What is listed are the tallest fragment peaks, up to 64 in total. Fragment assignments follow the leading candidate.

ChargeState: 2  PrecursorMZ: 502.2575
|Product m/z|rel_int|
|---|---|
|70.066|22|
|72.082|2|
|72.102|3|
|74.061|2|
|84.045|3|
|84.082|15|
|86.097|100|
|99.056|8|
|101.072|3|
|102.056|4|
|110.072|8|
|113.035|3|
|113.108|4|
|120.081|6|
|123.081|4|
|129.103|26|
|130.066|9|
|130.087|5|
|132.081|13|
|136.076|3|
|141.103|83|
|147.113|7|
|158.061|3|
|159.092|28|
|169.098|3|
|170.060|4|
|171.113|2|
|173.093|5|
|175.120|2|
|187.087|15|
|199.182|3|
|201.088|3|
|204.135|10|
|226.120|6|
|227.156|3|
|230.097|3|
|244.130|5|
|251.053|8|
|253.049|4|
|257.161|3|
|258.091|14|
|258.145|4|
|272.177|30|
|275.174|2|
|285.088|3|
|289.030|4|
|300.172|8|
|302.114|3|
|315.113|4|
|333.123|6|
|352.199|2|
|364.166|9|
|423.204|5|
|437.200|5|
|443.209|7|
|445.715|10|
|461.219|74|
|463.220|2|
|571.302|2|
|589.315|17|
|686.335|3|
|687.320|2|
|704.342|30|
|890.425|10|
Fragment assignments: immonium L/I (86.097), y4+ (461.219), a2+ (272.177), y6+ (704.342), immonium W (159.092), y1-H2O+ (129.103), immonium P (70.066), y5+ (589.315), immonium K-NH3 (84.082), internal PC(cam) (258.091), y7+ (890.425), y7++ (445.715), y2+ (204.135), y3+ (364.166), b2+ (300.172), y4-H2O+ (443.209), y1+ (147.113), y7-NH3++ (437.200), y1-NH3+ (130.087), internal DK (244.130), internal PC(cam)G (315.113), internal PC(cam)-CO (230.097), internal WD (302.114), y6-H2O+ (686.335), y6-NH3+ (687.320)
Top candidate: LWDKPC(cam)GK, probability 99%
Formula: C45H70N12O12S; Precursor mass error: +4.7 ppm; Cleavages seen: 7 of 7; Source protein: Uncharacterized protein (KsCSTR_28180, Q1Q0T5); Position in protein: 25-32; Protein's organism: Kuenenia stuttgartiensis; Specificity: one end was not made by the enzyme

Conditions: The study covers Candidatus Kuenenia stuttgartensis and Candidatus Brocadia sapporoensis. The digesting enzyme was trypsin. Spectra were acquired by HCD fragmentation; the instrument was Q Exactive.